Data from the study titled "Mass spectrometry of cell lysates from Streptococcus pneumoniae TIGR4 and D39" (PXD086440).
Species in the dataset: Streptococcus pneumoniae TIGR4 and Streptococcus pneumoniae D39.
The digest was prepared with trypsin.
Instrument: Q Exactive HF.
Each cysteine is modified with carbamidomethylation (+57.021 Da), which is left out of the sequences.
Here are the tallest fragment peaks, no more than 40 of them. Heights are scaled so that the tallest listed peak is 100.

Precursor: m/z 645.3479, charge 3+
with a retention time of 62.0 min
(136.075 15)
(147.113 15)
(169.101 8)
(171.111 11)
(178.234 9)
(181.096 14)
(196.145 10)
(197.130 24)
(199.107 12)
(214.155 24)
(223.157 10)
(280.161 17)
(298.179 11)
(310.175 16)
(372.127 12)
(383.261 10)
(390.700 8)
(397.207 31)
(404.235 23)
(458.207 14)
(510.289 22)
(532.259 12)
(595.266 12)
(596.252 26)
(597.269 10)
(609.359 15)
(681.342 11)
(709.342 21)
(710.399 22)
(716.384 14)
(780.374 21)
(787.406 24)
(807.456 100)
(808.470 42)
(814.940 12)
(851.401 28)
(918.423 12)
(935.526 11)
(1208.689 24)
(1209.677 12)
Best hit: QLSM[Oxidation]HIAAMKPTVLSYK - low or QISM[Oxidation]HIAAMKPTVLSYK - low
I/L variants: identical fragment masses.
Observed mass: 1933.022 Da
Peak annotations for the first candidate: 136.075 imm. Y | 147.113 y1 | 199.107 y3++ | 214.155 a2 | 310.175 y2 | 397.207 y3 | 404.235 y7++ | 458.207 b4-H2O | 510.289 y4 | 595.266 b5-H2O | 596.252 b5-NH3 | 609.359 y5 | 709.342 b6-NH3 | 710.399 y6 | 780.374 b7-NH3 | 807.456 y7 | 851.401 b8-NH3 | 1208.689 y11